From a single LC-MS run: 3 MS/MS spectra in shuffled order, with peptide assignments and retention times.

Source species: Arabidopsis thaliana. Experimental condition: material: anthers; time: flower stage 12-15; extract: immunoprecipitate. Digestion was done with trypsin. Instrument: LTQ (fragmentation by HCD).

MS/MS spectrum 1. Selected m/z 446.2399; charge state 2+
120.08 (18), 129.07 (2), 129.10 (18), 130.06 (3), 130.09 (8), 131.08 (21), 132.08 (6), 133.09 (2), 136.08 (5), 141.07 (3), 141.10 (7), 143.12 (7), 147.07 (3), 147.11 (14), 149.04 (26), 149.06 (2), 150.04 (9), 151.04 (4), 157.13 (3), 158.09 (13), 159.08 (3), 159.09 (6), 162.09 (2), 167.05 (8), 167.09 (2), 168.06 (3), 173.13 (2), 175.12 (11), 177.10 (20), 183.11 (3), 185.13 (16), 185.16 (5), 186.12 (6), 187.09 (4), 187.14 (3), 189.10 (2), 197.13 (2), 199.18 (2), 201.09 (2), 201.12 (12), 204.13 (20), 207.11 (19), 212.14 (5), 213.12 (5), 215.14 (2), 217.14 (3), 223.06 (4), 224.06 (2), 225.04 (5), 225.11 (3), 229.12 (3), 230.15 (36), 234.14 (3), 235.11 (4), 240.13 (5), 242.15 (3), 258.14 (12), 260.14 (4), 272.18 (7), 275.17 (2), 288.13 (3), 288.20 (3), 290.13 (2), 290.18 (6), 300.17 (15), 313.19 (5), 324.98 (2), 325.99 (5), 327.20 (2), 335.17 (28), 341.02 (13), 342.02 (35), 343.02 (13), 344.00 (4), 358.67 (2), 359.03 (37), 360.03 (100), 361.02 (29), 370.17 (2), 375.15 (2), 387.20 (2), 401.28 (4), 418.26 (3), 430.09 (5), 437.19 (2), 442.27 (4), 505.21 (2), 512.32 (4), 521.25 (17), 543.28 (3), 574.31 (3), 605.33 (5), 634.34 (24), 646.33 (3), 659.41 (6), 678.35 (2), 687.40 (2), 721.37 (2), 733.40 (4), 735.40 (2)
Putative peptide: (+57.02)-TVIWMGK, 90%
Peak labels:
129.10	y1-H2O
130.09	y1-NH3
131.08	a1
147.11	y1
159.08	b1
159.09	imm. W
186.12	y2-H2O
204.13	y2
230.15	a2
240.13	b2-H2O
258.14	b2
335.17	y3
375.15	int(WMG)
521.25	y4
634.34	y5
733.40	y6
RT (min): 20.8

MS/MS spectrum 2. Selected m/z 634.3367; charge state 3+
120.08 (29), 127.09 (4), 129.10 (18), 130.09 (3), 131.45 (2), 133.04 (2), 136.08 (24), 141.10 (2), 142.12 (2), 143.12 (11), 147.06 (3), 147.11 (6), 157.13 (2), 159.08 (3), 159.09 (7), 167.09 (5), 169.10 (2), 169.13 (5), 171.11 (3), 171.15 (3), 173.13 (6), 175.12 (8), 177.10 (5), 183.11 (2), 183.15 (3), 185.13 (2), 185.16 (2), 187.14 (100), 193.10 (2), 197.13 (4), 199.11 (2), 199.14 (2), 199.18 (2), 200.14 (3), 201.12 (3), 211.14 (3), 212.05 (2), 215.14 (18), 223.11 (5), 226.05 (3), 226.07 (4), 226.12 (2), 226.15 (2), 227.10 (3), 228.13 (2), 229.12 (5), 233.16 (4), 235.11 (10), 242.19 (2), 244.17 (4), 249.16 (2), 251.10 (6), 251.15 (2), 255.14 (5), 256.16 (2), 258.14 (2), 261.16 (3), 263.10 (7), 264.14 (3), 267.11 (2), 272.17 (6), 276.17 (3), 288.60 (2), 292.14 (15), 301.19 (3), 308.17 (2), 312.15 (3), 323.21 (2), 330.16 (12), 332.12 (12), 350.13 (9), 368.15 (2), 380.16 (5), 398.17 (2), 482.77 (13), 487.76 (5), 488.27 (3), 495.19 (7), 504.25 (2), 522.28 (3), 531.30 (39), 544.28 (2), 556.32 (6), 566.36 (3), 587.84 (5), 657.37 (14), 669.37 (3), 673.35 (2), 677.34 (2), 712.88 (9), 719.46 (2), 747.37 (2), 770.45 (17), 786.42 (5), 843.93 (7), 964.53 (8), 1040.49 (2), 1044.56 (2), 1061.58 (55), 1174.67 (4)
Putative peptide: TLDFSYLPH(+57.02)LTGNIPR, 90%
Peak labels:
120.08	imm. F
136.08	imm. Y
159.08	int(TG)
175.12	y1
183.15	int(LP-CO)
187.14	a2
197.13	b2-H2O
200.14	int(NI-CO)
201.12	int(LD-CO)
211.14	int(LP)
215.14	b2
223.11	int(SY-CO)
228.13	int(NI)
229.12	int(LD)
235.11	int(FS)
251.10	int(SY)
255.14	y2-NH3
263.10	int(DF)
264.14	int(PH(+57.02)-CO)
272.17	y2
292.14	int(PH(+57.02))
312.15	b3-H2O
330.16	b3
332.12	int(DFS-H2O)
350.13	int(DFS)
380.16	int(FSY-H2O)
398.17	int(FSY)
482.77	y8++
522.28	y9-H2O++
531.30	y9++
556.32	y5
587.84	y10++
657.37	y6
669.37	y11++
673.35	b11++
712.88	y12++
770.45	y7
786.42	y13++
843.93	y14++
964.53	y8
1044.56	y9-NH3
1061.58	y9
1174.67	y10
RT (min): 26.1

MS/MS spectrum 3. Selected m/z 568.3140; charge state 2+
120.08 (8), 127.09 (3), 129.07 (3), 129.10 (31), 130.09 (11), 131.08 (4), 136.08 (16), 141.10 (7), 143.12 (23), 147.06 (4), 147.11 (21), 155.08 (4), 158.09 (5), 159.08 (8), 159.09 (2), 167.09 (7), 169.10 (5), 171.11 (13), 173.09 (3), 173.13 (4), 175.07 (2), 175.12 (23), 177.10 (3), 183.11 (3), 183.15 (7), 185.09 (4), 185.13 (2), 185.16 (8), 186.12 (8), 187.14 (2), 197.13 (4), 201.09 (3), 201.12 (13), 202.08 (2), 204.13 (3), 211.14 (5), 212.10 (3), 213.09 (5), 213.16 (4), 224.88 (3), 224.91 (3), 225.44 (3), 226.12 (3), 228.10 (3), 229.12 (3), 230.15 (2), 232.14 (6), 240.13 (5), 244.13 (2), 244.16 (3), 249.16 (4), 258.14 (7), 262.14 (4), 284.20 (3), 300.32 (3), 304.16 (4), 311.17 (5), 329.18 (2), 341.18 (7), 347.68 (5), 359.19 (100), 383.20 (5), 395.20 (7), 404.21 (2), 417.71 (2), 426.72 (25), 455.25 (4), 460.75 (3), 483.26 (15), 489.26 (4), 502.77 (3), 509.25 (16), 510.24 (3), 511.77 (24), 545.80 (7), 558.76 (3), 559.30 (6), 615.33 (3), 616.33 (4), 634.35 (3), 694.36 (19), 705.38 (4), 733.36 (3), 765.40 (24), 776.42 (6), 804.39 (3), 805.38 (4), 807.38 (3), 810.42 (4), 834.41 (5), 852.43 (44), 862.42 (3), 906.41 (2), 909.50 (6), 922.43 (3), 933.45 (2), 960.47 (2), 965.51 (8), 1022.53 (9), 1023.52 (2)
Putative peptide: LGLSAK(+57.02)NYGR, 90%
Peak labels:
136.08	imm. Y
143.12	a2
158.09	y1-NH3
171.11	b2
175.12	y1
232.14	y2
240.13	int(GLS-H2O)
258.14	int(GLS)
284.20	b3
329.18	int(GLSA)
347.68	y5++
383.20	y6++
395.20	y3
417.71	y7-H2O++
426.72	y7++
483.26	y8++
502.77	y9-H2O++
509.25	y4
511.77	y9++
694.36	y5
765.40	y6
852.43	y7
965.51	y8
1022.53	y9
RT (min): 12.6